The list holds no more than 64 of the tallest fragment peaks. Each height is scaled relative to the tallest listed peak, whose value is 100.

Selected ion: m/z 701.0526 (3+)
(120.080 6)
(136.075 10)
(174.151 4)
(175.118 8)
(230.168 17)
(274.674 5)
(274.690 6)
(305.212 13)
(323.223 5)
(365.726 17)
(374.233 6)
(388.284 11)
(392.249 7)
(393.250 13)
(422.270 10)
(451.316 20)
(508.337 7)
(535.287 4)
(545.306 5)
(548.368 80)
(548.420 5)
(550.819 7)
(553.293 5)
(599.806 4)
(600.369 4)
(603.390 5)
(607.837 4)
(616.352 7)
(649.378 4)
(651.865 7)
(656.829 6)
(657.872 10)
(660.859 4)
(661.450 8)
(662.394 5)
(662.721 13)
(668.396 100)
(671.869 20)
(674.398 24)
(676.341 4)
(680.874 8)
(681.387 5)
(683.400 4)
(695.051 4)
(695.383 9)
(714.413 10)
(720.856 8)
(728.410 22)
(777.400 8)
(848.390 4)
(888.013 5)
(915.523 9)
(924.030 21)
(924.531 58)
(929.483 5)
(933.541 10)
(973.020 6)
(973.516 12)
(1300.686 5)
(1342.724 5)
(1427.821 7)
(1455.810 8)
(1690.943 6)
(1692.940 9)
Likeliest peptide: (tmtpro)-S(ph)RLSLQENQLPK(tmtpro)
How sure: 99%
Could also be: none
Molecular formula: C76[13C]14H156N21[15N]4O29P; Monoisotopic mass: 2100.1589 Da; Matched intensity: 49%; Bond coverage: 6 of 11; Protein's organism: Bos taurus
Ion assignments: 274.69 is y2++, 305.21 is whole tag, 365.73 is b4-H3PO4++, 422.27 is b5-H3PO4++, 451.32 is y1, 535.29 is b6++, 548.37 is y2, 550.82 is b7-H3PO4++, 599.81 is b7++, 607.84 is b8-H3PO4++, 656.83 is b8++, 661.45 is y3, 668.40 is prec-H3PO4+++, 671.87 is b9-H3PO4++, 695.05 is prec-H2O+++, 695.38 is prec-NH3+++, 720.86 is b9++, 728.41 is b10-H3PO4++, 777.40 is b10++, 1342.72 is b9-H3PO4, 1455.81 is b10-H3PO4

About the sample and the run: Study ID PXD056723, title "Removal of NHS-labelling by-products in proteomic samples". The study covers Homo sapiens and Bos taurus. Proteins were subjected to digestion with trypsin. MS2 spectra: HCD, acquired on Orbitrap Ascend.